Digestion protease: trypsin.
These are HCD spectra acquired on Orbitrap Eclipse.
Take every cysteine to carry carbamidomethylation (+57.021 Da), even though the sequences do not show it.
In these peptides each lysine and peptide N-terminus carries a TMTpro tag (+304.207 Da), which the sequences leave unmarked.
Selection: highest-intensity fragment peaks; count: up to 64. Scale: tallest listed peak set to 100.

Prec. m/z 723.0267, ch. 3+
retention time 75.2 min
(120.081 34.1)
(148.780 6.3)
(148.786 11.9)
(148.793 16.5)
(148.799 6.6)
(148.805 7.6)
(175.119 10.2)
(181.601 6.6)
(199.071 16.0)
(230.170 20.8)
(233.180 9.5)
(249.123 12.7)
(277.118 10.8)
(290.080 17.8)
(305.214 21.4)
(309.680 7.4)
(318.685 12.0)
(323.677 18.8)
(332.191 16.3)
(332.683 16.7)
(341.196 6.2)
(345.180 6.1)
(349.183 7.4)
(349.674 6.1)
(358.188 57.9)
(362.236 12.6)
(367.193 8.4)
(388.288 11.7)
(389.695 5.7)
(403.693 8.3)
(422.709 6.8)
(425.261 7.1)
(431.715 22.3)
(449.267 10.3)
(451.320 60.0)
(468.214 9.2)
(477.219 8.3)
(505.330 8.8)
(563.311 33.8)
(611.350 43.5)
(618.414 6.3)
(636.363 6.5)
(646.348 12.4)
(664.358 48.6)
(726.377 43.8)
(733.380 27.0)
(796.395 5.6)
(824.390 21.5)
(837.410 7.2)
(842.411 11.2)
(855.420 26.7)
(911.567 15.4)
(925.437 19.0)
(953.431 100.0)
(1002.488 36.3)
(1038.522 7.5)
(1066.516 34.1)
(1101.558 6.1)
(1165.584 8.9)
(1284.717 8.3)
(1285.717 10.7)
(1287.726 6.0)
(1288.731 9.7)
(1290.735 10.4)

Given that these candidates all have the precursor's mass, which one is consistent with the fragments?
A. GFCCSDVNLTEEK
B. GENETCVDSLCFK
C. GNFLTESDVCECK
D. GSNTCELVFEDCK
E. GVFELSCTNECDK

D, namely GSNTCELVFEDCK. Count of matched b and y ions: 2 for A, 2 for B, 3 for C, 14 for D and 4 for E.

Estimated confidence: very high
Assignments: 120.081 immonium F, 249.123 int FE-CO, 277.118 int FE, 290.080 int CE, 305.214 intact tag, 362.236 b1, 449.267 b2, 451.320 y1, 563.311 b3, 611.350 y2, 636.363 a4, 646.348 b4-H2O, 664.358 b4, 726.377 y3, 796.395 a5, 824.390 b5, 837.410 y4-H2O, 855.420 y4, 925.437 a6, 953.431 b6, 1002.488 y5, 1038.522 a7, 1066.516 b7, 1101.558 y6, 1165.584 b8